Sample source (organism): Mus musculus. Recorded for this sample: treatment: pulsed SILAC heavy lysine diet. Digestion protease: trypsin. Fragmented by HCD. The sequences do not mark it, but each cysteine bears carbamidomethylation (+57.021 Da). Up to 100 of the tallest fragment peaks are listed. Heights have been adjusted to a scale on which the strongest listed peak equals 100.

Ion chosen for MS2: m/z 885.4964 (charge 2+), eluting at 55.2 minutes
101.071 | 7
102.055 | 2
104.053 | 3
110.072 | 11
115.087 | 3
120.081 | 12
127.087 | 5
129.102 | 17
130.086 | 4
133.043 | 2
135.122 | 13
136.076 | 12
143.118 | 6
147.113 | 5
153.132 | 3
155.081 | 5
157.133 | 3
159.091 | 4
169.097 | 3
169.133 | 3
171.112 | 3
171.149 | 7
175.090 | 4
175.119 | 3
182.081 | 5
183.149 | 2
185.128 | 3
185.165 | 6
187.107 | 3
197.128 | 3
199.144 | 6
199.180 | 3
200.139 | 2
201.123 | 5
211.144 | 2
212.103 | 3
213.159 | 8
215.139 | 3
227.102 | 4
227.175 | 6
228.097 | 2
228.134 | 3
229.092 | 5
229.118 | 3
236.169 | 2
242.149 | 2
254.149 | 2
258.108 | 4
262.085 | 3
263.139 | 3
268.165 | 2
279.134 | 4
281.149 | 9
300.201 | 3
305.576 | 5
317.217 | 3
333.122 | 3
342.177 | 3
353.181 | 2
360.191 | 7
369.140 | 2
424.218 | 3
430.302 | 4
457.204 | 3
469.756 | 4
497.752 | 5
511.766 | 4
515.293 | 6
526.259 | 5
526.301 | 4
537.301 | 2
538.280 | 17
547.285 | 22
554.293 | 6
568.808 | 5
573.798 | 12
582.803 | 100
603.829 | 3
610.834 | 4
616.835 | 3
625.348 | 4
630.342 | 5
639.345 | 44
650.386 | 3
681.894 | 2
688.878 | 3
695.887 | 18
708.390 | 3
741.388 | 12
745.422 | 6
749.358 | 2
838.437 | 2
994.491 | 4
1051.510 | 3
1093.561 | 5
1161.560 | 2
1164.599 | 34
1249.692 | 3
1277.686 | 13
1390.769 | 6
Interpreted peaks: immonium E at 102.055; immonium Y at 136.076; a2 at 143.118; int. AI-CO at 157.133; b2 at 171.112; int. VV-CO at 171.149; y1 at 182.081; int. AI at 185.128; int. LV-CO at 185.165; int. IT-H2O at 197.128; int. VV at 199.144; int. IL-CO at 199.180; int. LV at 213.159; int. IT at 215.139; int. PE at 227.102; int. IL at 227.175; b3-H2O at 254.149; y2-H2O at 263.139; y2 at 281.149; int. PPSA at 353.181; int. PPSAA at 424.218; b10 2+ at 511.766; b5 at 515.293; int. PPSAAI at 537.301; b11-H2O 2+ at 538.280; b11 2+ at 547.285; b12-H2O 2+ at 573.798; b12 2+ at 582.803; b13-H2O 2+ at 630.342; b13 2+ at 639.345; b14 2+ at 695.887; b7 at 741.388; b15 2+ at 745.422; b8 at 838.437; b11 at 1093.561; b12 at 1164.599; a13 at 1249.692; b13 at 1277.686; b14 at 1390.769
ID: GITSRPEPPSAAILVVY
Probability: 0.99
Theoretical neutral mass: 1768.9723 Da | Mass error: +3.3 ppm | Intensity explained: 62% | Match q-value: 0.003 | Species: Mus musculus | Neutral mass: 1768.978 Da | Order not fixed by the main ion series: G1-I2, T3-R5, P6-E7, P9-S10